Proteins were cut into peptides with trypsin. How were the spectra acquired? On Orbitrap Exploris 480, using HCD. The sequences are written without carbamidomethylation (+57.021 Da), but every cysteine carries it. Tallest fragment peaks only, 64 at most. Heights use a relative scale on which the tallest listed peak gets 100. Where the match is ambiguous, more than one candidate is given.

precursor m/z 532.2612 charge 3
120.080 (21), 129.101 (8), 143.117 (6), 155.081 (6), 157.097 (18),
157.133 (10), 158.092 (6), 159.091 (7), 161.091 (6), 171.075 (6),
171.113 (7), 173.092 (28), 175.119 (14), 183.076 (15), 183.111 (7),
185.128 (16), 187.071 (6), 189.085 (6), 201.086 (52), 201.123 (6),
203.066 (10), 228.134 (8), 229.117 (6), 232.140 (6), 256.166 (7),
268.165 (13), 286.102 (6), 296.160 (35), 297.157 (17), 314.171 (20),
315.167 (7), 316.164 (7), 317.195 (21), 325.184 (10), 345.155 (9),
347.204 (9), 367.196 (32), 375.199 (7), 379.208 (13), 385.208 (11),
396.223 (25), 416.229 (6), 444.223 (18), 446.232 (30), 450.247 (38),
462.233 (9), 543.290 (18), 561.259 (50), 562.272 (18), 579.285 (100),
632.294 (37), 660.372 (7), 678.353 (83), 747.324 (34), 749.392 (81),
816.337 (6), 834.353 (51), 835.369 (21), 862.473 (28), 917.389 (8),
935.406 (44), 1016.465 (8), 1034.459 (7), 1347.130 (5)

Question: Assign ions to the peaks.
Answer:
120.080,Imm-F
129.101,a2
157.097,b2
158.092,y1-17
175.119,y1
228.134,b3
317.195,y3
347.204,a4
375.199,b4
444.223,b5-18
446.232,y4
462.233,b5
543.290,b6-18
561.259,y5
632.294,y6
660.372,b7
747.324,y7
816.337,y8-18
834.353,y8
917.389,y9-18
935.406,y9
1016.465,y10-18
1034.459,y10

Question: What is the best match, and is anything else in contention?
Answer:
#1 VGAFSVVTSDADEAAR (99%)

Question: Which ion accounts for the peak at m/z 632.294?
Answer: The m/z 632.294 peak is y6, meaning the last 6 residues (ADEAAR), charge 1+.

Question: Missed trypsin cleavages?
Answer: Zero.